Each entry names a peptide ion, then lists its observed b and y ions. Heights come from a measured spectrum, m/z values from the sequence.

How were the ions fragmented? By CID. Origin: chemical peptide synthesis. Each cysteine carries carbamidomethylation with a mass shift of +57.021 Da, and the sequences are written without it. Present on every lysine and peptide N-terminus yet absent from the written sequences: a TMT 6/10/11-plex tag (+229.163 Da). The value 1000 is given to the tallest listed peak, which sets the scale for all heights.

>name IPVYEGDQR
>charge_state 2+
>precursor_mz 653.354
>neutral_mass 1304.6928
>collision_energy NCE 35
No.	mz	norm. int.	ion
1	303.178	750	y2
2	343.254	420	b1
3	475.226	100	y4
4	539.375	50	b3
5	702.439	40	b4
6	767.332	20	y6
7	831.481	130	b5
8	888.503	10	b6
9	963.453	960	y8
10	1003.530	1000	b7
11	1131.588	30	b8

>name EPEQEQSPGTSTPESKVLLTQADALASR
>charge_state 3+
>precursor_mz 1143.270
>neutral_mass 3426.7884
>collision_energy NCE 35
No.	mz	norm. int.	ion
1	359.213	100	b1
2	456.266	10	b2
3	517.309	380	y5
4	585.308	70	b3
5	632.336	30	y6
6	703.373	50	y7
7	713.367	40	b4
8	807.991	30	y13²⁺
9	831.432	80	y8
10	842.409	130	b5
11	851.507	230	y14²⁺
12	916.028	20	y15²⁺
13	932.480	170	y9
14	964.554	320	y16²⁺
15	970.468	140	b6
16	1015.078	90	y17²⁺
17	1045.564	110	y10
18	1057.500	250	b7
19	1058.594	170	y18²⁺
20	1086.047	170	b16²⁺
21	1109.118	30	y19²⁺
22	1158.648	160	y11
23	1186.155	320	y21²⁺
24	1192.123	290	b18²⁺
25	1211.574	20	b9
26	1229.671	250	y22²⁺
27	1248.665	250	b19²⁺
28	1257.716	90	y12
29	1293.700	70	y23²⁺
30	1299.189	50	b20²⁺
31	1312.622	40	b10
32	1358.222	90	y24²⁺
33	1363.219	40	b21²⁺
34	1398.737	70	b22²⁺
35	1399.654	50	b11
36	1422.251	50	y25²⁺
37	1456.250	1000	b23²⁺
38	1486.772	10	y26²⁺
39	1491.769	30	b24²⁺
40	1500.702	80	b12
41	1535.299	470	y27²⁺
42	1548.311	40	b25²⁺
43	1583.830	60	b26²⁺
44	1614.974	30	y13
45	1627.346	120	b27²⁺
46	1702.006	30	y14
47	1726.797	60	b14
48	1813.829	20	b15
49	1831.049	20	y15
50	1928.101	90	y16

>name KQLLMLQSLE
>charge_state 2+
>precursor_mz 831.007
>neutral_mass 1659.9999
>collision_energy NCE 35
No.	mz	norm. int.	ion
1	476.235	28	y4
2	536.851	451	b5²⁺
3	587.428	113	b1
4	589.319	28	y5
5	593.393	408	b6²⁺
6	657.423	1000	b7²⁺
7	700.939	718	b8²⁺
8	715.487	141	b2
9	757.481	465	b9²⁺
10	941.655	282	b4
11	1072.695	296	b5
12	1074.586	56	y9
13	1185.779	253	b6
14	1313.838	70	b7
15	1400.870	14	b8

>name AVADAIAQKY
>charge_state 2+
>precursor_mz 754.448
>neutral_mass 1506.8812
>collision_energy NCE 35
No.	mz	norm. int.	ion
1	301.207	200	b1
2	400.276	230	b2
3	471.313	120	b3
4	539.339	200	y2
5	586.340	1000	b4
6	657.377	320	b5
7	663.911	910	b9²⁺
8	667.398	180	y3
9	738.435	420	y4
10	770.461	230	b6
11	841.498	180	b7
12	851.519	190	y5
13	922.556	810	y6
14	969.557	90	b8
15	1037.583	210	y7
16	1108.620	290	y8
17	1207.688	140	y9

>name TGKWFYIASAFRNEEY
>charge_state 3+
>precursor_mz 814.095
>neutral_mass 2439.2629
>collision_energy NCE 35
No.	mz	norm. int.	ion
1	331.218	29	b1
2	373.252	118	b3²⁺
3	466.292	279	b4²⁺
4	539.826	588	b5²⁺
5	621.358	1000	b6²⁺
6	677.900	647	b7²⁺
7	710.310	353	y5
8	713.418	853	b8²⁺
9	745.497	250	b3
10	755.354	29	y12²⁺
11	756.934	235	b9²⁺
12	792.453	118	b10²⁺
13	857.379	176	y6
14	865.987	73	b11²⁺
15	928.416	162	y7
16	931.577	29	b4
17	944.038	88	b12²⁺
18	1001.059	29	b13²⁺
19	1015.448	500	y8
20	1027.023	44	y14²⁺
21	1055.533	250	y15²⁺
22	1065.580	103	b14²⁺
23	1078.645	44	b5
24	1086.485	662	y9
25	1130.102	206	b15²⁺
26	1199.569	338	y10
27	1241.708	44	b6
28	1354.792	15	b7
29	1362.632	206	y11
30	1509.701	73	y12
31	1695.780	44	y13

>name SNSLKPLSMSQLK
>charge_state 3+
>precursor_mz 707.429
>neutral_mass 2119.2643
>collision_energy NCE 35
No.	mz	norm. int.	ion
1	317.202	64	b1
2	376.276	340	y1
3	431.245	64	b2
4	489.360	362	y2
5	494.813	1000	b5²⁺
6	518.277	106	b3
7	543.340	85	b6²⁺
8	566.833	64	y8²⁺
9	599.882	404	b7²⁺
10	617.418	149	y3
11	631.361	192	b4
12	643.398	660	b8²⁺
13	745.462	298	y9²⁺
14	752.434	255	b10²⁺
15	802.005	128	y10²⁺
16	816.463	532	b11²⁺
17	835.491	255	y5
18	845.521	128	y11²⁺
19	873.005	426	b12²⁺
20	902.542	255	y12²⁺
21	922.523	383	y6
22	988.619	170	b5
23	1035.607	43	y7
24	1132.660	702	y8

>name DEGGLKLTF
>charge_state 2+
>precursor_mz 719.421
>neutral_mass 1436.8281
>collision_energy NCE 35
No.	mz	norm. int.	ion
1	267.134	10	y2
2	345.197	370	b1
3	425.784	10	y5²⁺
4	474.240	380	b2
5	529.816	960	b6²⁺
6	531.261	130	b3
7	586.358	800	b7²⁺
8	588.283	100	b4
9	636.882	1000	b8²⁺
10	701.367	420	b5
11	737.476	150	y4
12	850.560	80	y5
13	907.581	120	y6
14	964.603	460	y7
15	1058.625	20	b6
16	1093.646	320	y8
17	1171.709	20	b7

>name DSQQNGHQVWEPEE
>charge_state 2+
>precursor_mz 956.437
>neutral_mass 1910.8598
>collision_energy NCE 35
No.	mz	norm. int.	ion
1	345.197	40	b1
2	374.156	170	y3
3	498.738	40	b7²⁺
4	503.198	20	y4
5	560.288	20	b3
6	562.768	250	b8²⁺
7	612.302	220	b9²⁺
8	612.768	70	y10²⁺
9	688.346	30	b4
10	689.278	40	y5
11	705.342	120	b10²⁺
12	769.863	1000	b11²⁺
13	784.342	10	y13²⁺
14	788.346	20	y6
15	802.389	50	b5
16	818.389	40	b12²⁺
17	859.411	60	b6
18	882.911	130	b13²⁺
19	916.405	40	y7
20	996.470	140	b7
21	1053.464	10	y8
22	1110.485	10	y9
23	1124.528	160	b8
24	1223.597	240	b9
25	1224.528	110	y10
26	1409.676	110	b10
27	1538.719	230	b11
28	1567.677	20	y13

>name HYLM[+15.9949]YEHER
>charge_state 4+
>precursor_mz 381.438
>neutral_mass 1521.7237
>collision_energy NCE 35
No.	mz	norm. int.	ion
1	175.119	87	y1
2	184.118	174	b1²⁺
3	221.114	130	y3²⁺
4	265.650	87	b2²⁺
5	304.162	217	y2
6	322.192	87	b3²⁺
7	331.820	87	y7³⁺
8	367.229	913	b1
9	386.175	43	y8³⁺
10	395.710	304	b4²⁺
11	407.197	130	b7³⁺
12	441.220	1000	y3
13	450.211	43	b8³⁺
14	477.241	87	b5²⁺
15	497.227	304	y7²⁺
16	530.292	217	b2
17	570.263	87	y4
18	578.758	217	y8²⁺
19	733.326	87	y5

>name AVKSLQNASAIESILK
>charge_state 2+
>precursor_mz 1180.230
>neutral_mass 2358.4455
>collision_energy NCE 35
No.	mz	norm. int.	ion
1	376.276	414	y1
2	400.276	86	b2
3	489.360	517	y2
4	602.444	259	y3
5	635.898	86	b8²⁺
6	679.414	121	b9²⁺
7	689.476	724	y4
8	714.932	224	b10²⁺
9	757.534	517	b3
10	758.451	121	y12²⁺
11	771.474	345	b11²⁺
12	801.967	17	y13²⁺
13	818.518	604	y5
14	835.996	328	b12²⁺
15	844.566	328	b4
16	879.512	466	b13²⁺
17	931.603	276	y6
18	936.054	172	b14²⁺
19	957.650	259	b5
20	980.596	362	y14²⁺
21	992.596	241	b15²⁺
22	1002.640	328	y7
23	1030.130	689	y15²⁺
24	1085.708	638	b6
25	1089.672	466	y8
26	1160.709	293	y9
27	1199.751	431	b7
28	1270.788	466	b8
29	1274.752	414	y10
30	1357.820	328	b9
31	1402.810	431	y11
32	1428.858	466	b10
33	1515.894	379	y12
34	1541.942	621	b11
35	1602.926	707	y13
36	1670.984	948	b12
37	1758.016	207	b13
38	1871.100	483	b14
39	1960.184	172	y14
40	1984.184	1000	b15

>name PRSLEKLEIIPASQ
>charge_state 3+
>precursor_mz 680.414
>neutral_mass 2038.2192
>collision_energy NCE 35
No.	mz	norm. int.	ion
1	234.108	76	y2
2	402.198	228	y4
3	515.282	33	y5
4	585.374	22	b6²⁺
5	641.916	33	b7²⁺
6	706.437	239	b8²⁺
7	762.979	554	b9²⁺
8	812.483	11	b5
9	819.521	1000	b10²⁺
10	868.048	22	b11²⁺
11	903.566	380	b12²⁺
12	947.082	228	b13²⁺

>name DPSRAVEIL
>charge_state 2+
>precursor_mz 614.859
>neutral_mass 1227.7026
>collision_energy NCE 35
No.	mz	norm. int.	ion
1	245.186	10	y2
2	343.195	60	b4²⁺
3	345.197	720	b1
4	378.714	40	b5²⁺
5	428.248	60	b6²⁺
6	492.769	900	b7²⁺
7	529.282	20	b3
8	549.311	280	b8²⁺
9	685.383	10	b4
10	855.489	20	b6
11	884.520	1000	y8
12	984.531	50	b7
13	1097.615	10	b8